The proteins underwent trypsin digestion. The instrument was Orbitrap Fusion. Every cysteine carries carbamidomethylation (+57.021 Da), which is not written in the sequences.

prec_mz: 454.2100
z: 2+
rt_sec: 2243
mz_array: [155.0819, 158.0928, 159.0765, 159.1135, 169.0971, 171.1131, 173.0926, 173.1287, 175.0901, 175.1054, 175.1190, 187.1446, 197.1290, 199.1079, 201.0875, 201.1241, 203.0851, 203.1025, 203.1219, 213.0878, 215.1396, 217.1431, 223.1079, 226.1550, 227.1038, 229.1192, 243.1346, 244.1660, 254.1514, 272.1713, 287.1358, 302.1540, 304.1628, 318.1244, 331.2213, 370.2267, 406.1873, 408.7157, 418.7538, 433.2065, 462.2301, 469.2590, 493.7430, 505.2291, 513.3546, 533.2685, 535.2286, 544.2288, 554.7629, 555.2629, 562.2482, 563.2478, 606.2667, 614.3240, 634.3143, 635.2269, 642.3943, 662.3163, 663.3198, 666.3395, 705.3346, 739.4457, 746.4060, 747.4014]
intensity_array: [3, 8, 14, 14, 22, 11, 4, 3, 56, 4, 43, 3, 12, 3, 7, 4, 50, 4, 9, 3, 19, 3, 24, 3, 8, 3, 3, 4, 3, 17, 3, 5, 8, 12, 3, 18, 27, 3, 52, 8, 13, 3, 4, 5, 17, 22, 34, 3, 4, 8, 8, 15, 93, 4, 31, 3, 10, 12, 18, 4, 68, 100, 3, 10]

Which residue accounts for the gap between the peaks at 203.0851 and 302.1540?
They sit 99.0689 apart, and that matches valine (V) (residue mass 99.0684).

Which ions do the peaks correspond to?
158.0928 is y1-NH3; 171.1131 is internal VA; 173.0926 is internal AE-CO; 175.0901 is a2; 175.1190 is y1; 201.0875 is internal AE; 203.0851 is b2; 302.1540 is b3; 318.1244 is y2-NH3; 406.1873 is y3; 535.2286 is y4; 555.2629 is b6-H2O; 606.2667 is y5; 705.3346 is y6

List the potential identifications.
AMVAEACR (0.99)

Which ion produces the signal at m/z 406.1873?
m/z 406.1873 = y3; the last 3 residues (ACR), charge 1+.